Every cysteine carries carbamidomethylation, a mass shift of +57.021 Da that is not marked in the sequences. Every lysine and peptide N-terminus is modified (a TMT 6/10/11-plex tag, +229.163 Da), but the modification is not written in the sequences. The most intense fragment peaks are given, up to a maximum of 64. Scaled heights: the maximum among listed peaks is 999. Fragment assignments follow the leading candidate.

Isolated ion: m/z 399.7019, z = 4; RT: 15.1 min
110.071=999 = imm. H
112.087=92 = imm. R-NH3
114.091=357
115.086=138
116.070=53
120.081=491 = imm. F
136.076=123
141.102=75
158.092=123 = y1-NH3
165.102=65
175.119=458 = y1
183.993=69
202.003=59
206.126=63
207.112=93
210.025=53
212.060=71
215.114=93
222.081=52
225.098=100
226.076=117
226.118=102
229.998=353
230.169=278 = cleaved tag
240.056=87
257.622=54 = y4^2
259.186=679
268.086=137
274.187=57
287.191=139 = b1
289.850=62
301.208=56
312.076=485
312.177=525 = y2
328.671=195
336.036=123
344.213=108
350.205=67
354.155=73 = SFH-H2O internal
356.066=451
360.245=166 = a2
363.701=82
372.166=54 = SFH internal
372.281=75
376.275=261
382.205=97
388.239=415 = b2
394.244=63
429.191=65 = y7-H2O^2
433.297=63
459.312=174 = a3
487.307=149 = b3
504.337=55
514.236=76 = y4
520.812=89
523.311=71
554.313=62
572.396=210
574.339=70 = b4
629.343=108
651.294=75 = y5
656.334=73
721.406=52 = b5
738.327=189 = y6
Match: GTVSFHSHSDHR
Estimated confidence: 0.99
Mods: only the fixed ones; Error: -1.2 ppm; Share of listed intensity explained: 45%; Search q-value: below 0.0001; Neutral mass: 1594.778 Da; Stretches of unproven order: S9-D10

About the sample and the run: The sample analysed here came from Mus musculus. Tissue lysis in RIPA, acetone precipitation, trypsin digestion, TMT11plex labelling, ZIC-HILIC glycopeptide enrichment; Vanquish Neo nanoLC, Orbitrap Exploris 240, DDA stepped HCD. Sample conditions: strain: C57BL/6N; sex: male and female mixed in TMT set. Digestion was done with trypsin. The instrument in this experiment was Orbitrap Exploris 240; ions were fragmented by HCD.